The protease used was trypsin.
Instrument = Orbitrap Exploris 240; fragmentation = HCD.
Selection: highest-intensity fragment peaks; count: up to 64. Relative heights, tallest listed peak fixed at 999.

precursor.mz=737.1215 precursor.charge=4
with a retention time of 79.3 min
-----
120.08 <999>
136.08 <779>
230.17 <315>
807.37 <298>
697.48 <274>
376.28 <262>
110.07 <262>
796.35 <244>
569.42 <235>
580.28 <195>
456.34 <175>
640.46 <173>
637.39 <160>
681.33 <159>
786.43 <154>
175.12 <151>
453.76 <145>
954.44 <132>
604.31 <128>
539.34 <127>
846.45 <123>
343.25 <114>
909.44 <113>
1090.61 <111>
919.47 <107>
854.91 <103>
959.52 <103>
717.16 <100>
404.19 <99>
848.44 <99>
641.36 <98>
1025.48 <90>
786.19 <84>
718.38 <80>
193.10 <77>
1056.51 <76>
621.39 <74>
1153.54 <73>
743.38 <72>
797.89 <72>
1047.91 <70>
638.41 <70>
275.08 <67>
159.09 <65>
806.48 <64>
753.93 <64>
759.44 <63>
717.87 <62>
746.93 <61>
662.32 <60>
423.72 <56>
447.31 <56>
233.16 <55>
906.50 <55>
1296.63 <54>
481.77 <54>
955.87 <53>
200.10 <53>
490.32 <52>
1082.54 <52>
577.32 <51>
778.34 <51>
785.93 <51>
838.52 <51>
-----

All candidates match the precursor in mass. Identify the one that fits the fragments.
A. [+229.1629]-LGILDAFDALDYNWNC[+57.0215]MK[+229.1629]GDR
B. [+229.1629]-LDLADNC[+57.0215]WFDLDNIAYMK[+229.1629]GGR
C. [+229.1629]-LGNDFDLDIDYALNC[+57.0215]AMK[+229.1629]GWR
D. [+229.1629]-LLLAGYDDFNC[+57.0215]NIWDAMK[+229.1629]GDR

The peptide is [+229.1629]-LLLAGYDDFNC[+57.0215]NIWDAMK[+229.1629]GDR (D). In terms of matched b and y ions, the counts are 2 for A, 2 for B, 5 for C and 13 for D.

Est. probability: 99%
Peak labels:
ion	m/z
Imm-F	120.08
Imm-Y	136.08
Imm-W	159.09
y1	175.12
cleaved tag	230.17
int NC[+57.0215]	275.08
b1	343.25
y6^2	453.76
b2	456.34
b3	569.42
y8^2	604.31
b4	640.46
b5	697.48
y10^2	717.87
y10^2 M+1	718.38
y11^2	797.89
y12^2	854.91
y6	906.50
b8	1090.61